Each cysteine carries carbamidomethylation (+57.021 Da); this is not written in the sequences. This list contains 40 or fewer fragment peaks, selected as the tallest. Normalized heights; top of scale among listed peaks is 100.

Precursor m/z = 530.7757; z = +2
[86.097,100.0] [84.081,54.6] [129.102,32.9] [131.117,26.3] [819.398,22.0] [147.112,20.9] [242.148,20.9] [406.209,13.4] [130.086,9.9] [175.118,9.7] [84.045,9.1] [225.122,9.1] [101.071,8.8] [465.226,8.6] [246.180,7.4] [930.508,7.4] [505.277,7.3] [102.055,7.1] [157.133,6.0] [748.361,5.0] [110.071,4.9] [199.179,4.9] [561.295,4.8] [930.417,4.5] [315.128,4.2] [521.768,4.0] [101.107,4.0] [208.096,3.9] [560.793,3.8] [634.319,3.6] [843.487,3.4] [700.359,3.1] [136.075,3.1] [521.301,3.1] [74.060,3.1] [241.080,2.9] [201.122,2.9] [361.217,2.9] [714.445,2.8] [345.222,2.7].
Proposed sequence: LQANEVCVK [0.99]
Mods: only the fixed ones; Formula: C44H77N13O15S; Precursor error: -1.3 ppm; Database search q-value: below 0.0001; Protein match: Phosphoribosylformylglycinamidine synthase (PFAS, A0A671VX58); Residues: 1076-1084; Protein's organism: Sparus aurata; Observed mass: 1059.537 Da; Residues the ladder does not order: L1-Q2
Explained peaks:
mz,ion
84.05,imm(E-H2O)
84.08,imm(K-NH3)
86.10,imm(L/I)
101.07,imm(Q)
101.11,imm(K)
102.06,imm(E)
129.10,y1-H2O
130.09,y1-NH3
147.11,y1
225.12,b2-NH3
242.15,b2
246.18,y2
315.13,int ANE
406.21,y3
465.23,y8-H2O++
505.28,y4
521.77,p-H2O++
634.32,y5
748.36,y6
819.40,y7

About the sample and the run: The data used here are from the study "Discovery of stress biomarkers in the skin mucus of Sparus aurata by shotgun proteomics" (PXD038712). The sample was sourced from Sparus aurata. Proteins were subjected to digestion with trypsin. Spectrometer: Q Exactive.